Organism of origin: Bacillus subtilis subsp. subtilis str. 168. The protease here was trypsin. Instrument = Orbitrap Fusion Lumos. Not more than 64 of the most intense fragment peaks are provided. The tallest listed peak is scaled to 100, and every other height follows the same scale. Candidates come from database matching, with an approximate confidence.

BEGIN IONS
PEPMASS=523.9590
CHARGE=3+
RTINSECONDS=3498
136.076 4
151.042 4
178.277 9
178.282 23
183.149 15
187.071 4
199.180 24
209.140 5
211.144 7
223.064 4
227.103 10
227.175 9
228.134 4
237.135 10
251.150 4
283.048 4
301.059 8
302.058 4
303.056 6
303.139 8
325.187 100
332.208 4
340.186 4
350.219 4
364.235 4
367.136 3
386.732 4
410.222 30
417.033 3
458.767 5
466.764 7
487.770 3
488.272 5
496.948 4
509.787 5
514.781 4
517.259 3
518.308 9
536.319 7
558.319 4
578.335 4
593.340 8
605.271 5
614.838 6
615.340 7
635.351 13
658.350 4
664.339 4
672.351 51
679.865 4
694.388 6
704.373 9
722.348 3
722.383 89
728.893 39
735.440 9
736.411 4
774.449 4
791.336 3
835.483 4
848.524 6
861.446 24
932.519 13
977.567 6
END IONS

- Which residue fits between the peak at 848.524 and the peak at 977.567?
  Observed difference: 129.043. Matching residue: glutamate (E). Residue mass: 129.043.

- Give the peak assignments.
  - y6, 735.440
- y7, 848.524
- y8, 977.567
- y10^2, 614.838
- y11^2, 672.351
- y12^2, 728.893
- b2, 227.175
- b6, 722.348
- a2, 199.180
- int DNH, 367.136
- Imm-Y, 136.076
- y10^2 iso1, 615.340

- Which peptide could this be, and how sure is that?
  1) ILDNHELYIQAIK: secure, 99%